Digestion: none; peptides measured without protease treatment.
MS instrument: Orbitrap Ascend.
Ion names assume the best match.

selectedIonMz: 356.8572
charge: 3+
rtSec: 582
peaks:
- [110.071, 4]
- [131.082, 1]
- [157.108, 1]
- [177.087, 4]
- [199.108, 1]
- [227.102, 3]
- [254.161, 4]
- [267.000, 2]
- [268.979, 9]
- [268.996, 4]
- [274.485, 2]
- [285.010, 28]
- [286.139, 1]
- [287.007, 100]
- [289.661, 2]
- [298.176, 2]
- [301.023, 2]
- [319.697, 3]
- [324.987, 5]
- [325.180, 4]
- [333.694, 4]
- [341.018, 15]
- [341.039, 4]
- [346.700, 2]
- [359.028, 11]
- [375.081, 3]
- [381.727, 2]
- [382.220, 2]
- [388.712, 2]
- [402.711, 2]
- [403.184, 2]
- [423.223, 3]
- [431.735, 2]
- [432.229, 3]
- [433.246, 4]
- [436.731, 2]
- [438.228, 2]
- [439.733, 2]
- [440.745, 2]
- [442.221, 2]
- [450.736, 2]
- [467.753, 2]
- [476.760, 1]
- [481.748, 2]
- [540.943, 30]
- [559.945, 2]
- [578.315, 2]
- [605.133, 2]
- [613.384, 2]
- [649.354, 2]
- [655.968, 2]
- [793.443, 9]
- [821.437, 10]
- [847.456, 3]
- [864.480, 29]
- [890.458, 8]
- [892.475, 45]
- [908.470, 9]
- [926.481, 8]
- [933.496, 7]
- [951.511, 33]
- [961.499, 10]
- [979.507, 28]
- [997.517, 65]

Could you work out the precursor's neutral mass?
1067.550 Da, calculated as (m/z − 1.00728) × 3.

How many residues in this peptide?
Peptide length = 10 residues.

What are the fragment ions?
* 177.087 = y2 +SA
* 403.184 = y4 +PE
* 450.736 = y8++
* 997.517 = y9 +P
* 382.220 = b4
* 333.694 = b6++ +QR
* 892.475 = b8 +PE
* 979.507 = b9 +S
* 442.221 = y8-NH3++
* 649.354 = b6-NH3
* 325.180 = b6-NH3++
* 438.228 = b8-NH3++
* 961.499 = b9-H2O
* 481.748 = b9-NH3++
* 864.480 = a8
* 951.511 = a9

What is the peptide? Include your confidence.
APRGQRPESA - 0.99

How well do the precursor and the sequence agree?
Expected m/z 356.8563; deviation +2.4 ppm.

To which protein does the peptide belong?
Proteasome subunit beta type-8 (PSMB8, P28062), residues 9 to 18.

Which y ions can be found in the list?
y2, y4, y8 and y9.